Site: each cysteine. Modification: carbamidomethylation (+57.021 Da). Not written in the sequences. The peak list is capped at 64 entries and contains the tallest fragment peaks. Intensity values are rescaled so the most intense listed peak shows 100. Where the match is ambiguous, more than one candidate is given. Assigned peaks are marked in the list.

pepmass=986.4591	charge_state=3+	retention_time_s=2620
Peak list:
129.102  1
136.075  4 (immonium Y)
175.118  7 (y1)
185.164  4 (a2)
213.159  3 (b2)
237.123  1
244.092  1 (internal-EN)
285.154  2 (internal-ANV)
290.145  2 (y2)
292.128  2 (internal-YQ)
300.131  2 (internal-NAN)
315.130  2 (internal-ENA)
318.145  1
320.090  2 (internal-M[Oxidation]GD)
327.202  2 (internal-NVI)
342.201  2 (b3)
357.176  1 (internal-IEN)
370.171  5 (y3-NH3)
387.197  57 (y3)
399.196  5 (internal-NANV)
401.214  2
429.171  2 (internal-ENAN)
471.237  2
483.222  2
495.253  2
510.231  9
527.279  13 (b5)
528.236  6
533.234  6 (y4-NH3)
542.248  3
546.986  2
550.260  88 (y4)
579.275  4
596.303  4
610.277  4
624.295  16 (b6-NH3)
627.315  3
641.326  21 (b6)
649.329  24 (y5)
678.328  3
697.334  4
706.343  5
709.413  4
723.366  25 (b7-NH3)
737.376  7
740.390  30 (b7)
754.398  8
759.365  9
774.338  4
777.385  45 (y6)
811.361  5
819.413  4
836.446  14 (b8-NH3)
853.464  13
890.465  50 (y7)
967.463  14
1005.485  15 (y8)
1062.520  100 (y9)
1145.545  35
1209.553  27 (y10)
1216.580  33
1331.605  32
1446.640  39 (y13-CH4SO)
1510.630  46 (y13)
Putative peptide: VIENANVIMATYQDDAM[Oxidation]GDIQVYPDR [high, 99%]
Monoisotopic mass: 2956.3583 Da
Precursor error: -0.9 ppm
Explained intensity: 75%
Bond coverage: 16 of 25
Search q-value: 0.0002
Precursor neutral mass: 2956.355 Da
Stretches of unproven order: V1-I2, N4-A5, I8-Q13, D14-A16

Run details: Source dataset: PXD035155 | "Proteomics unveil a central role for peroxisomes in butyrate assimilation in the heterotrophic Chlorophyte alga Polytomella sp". Species of origin: Polytomella sp. SAG 198.80. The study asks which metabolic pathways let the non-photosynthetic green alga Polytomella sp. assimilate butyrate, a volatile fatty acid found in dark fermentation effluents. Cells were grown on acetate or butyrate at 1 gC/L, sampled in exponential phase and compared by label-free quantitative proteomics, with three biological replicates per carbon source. Recorded for this sample: strain: SAG 198.80; material: cells; medium: HBP medium with butyrate (1 gC/L); time: exponential growth phase. Protein digestion was performed with trypsin. MS used: Q Exactive HF.